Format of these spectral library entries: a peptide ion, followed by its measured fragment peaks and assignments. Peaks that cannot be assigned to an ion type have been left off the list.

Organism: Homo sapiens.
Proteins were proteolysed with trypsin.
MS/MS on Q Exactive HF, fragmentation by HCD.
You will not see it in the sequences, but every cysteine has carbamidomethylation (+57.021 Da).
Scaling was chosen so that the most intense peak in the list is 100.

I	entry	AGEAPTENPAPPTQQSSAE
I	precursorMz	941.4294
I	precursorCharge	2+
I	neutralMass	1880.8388
944.43 = 100 = y9
938.42 = 26 = b10
552.28 = 10 = int PPTQQ
921.40 = 9 = b10-17
442.19 = 8 = int PTEN
656.29 = 8 = b7
753.31 = 8 = b8-17
770.33 = 7 = b8
258.11 = 7 = b3
639.31 = 7 = int PPTQQS
610.28 = 7 = int PTENPA
926.43 = 7 = y9-18
329.15 = 6 = b4
219.10 = 6 = y2
927.41 = 6 = y9-17
1112.52 = 6 = y11
920.41 = 5 = b10-18
424.22 = 5 = int PPTQ
148.06 = 4 = y1
201.09 = 4 = y2-18
847.38 = 4 = y8
328.15 = 4 = int PTE
638.28 = 4 = b7-18
1226.56 = 3 = y12
867.38 = 3 = b9
310.14 = 3 = int PTE-18
752.33 = 3 = b8-18
426.20 = 3 = b5
521.22 = 2 = y5
393.16 = 2 = y4
539.25 = 2 = int PTENP
1035.47 = 2 = b11
199.11 = 2 = int PT
1233.57 = 2 = b13
296.16 = 2 = int PPT
1015.48 = 2 = y10
1553.71 = 2 = y15
527.25 = 2 = b6
Confidence: confident, 99%

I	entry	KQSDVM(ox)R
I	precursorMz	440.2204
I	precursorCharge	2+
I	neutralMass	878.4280
84.08 = 100 = K-17 immonium
408.22 = 47 = p-64^2+
687.34 = 38 = y6-64
623.28 = 35 = y5
559.28 = 33 = y5-64
751.34 = 21 = y6
431.71 = 17 = p-17^2+
240.13 = 14 = b2-17
344.16 = 13 = b6-18^2+
175.12 = 11 = y1
101.11 = 11 = a1
239.15 = 10 = b2-18
421.22 = 9 = y3
101.07 = 9 = Q immonium
357.22 = 8 = y3-64
367.17 = 6 = y6-18^2+
459.22 = 5 = b4
257.16 = 4 = b2
322.16 = 3 = y2
472.25 = 3 = y4-64
734.32 = 3 = y6-17
536.25 = 3 = y4
431.22 = 3 = p-18^2+
72.08 = 2 = V immonium
Confidence: confident, 99%

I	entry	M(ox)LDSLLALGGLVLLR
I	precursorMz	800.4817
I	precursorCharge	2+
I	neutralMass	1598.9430
911.60 = 100 = y9
1024.69 = 90 = y10
727.48 = 81 = y7
840.57 = 59 = y8
1339.83 = 32 = y13
233.13 = 31 = a2
261.13 = 29 = b2
1224.81 = 24 = y12
376.15 = 24 = b3
1137.78 = 18 = y11
670.46 = 16 = y6
463.19 = 16 = b4
445.18 = 13 = b4-18
175.12 = 12 = y1
558.26 = 11 = b5-18
576.27 = 11 = b5
760.40 = 7 = b7
548.28 = 7 = a5
689.36 = 7 = b6
401.29 = 7 = y3
500.36 = 6 = y4
625.35 = 6 = b6-64
696.39 = 5 = b7-64
288.20 = 5 = y2
312.16 = 5 = b3-64
316.15 = 4 = int LDS
742.38 = 4 = b7-18
512.27 = 4 = b5-64
358.14 = 4 = b3-18
197.13 = 4 = b2-64
429.24 = 4 = int LDSL
298.14 = 3 = int LDS-18
399.19 = 3 = b4-64
661.36 = 2 = a6
809.47 = 2 = b8-64
1452.91 = 2 = y14
732.40 = 2 = a7
201.13 = 2 = int SL
Confidence: confident, 99%

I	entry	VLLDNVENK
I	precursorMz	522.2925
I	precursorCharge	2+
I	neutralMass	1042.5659
86.10 = 100 = L/I immonium
185.16 = 69 = a2
831.42 = 52 = y7
129.10 = 36 = y1-18
213.16 = 28 = b2
84.04 = 21 = E-18 immonium
718.34 = 20 = y6
84.08 = 19 = K-17 immonium
261.16 = 16 = y2
102.06 = 13 = E immonium
147.11 = 12 = y1
603.31 = 10 = y5
343.16 = 9 = int LDN
130.09 = 8 = y1-17
87.06 = 7 = N immonium
390.20 = 7 = y3
944.50 = 7 = y8
372.19 = 5 = y3-18
Confidence: confident, 99%